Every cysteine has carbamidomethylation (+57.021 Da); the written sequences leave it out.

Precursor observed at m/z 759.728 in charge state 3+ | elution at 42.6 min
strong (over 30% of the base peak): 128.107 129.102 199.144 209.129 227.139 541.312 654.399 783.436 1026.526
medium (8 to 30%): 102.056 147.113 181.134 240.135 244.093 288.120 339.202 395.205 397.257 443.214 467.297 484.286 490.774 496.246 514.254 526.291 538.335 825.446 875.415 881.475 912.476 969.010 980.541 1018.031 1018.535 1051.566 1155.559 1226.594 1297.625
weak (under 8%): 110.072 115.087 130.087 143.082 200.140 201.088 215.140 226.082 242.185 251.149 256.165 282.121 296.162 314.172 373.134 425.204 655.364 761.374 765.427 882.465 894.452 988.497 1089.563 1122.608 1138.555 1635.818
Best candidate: (ac)-LASEAKPAAVAAENEEIGSHIK [high, 85%]; or something unlisted [very low, 15%]
Cleavages seen: 17 of 21; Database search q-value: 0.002; Protein match: Talin-1 (TLN1, Q9Y490); Protein positions: 1896-1917; Measured neutral mass: 2276.162 Da; Order taken from the database: L1-A2, P7-A9, H20-I21
What each peak is: {"y1": 147.113, "y3": 397.257, "y4": 484.286, "y5": 541.312, "y6": 654.399, "y7": 783.436, "y8": 912.476, "y9": 1026.526, "y10": 1155.559, "y11": 1226.594, "y12": 1297.625, "y16": 1635.818, "y17^2": 882.465, "b2": 227.139, "b3": 314.172, "b4": 443.214, "b5": 514.254, "b9": 881.475, "b10": 980.541, "b10^2": 490.774, "b11": 1051.566, "b11^2": 526.291, "b12": 1122.608, "y1-H2O": 129.102, "y1-NH3": 130.087, "y2-H2O": 242.185, "y7-H2O": 765.427, "y8-H2O": 894.452, "y10-NH3": 1138.555, "y15-NH3^2": 761.374, "b2-H2O": 209.129, "b3-H2O": 296.162, "b4-H2O": 425.204, "b5-H2O": 496.246, "a1": 128.107, "a2": 199.144, "internal AA-CO": 115.087, "internal AA": 143.082, "internal AK": 200.140, "internal EA": 201.088, "internal EN-H2O": 226.082, "internal PAA": 240.135, "internal EN": 244.093, "internal HI": 251.149, "internal GSH": 282.121, "internal ASE": 288.120, "internal PAAV": 339.202, "internal ENE": 373.134, "internal IGSH": 395.205, "imm E": 102.056, "imm H": 110.072}

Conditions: The sample material stems from Homo sapiens. Sample conditions: run type: fraction series; material: kidney cortex biopsy, pooled; fraction: gel slice 04. Peptides were generated by digestion with trypsin. Data acquired on Q Exactive HF.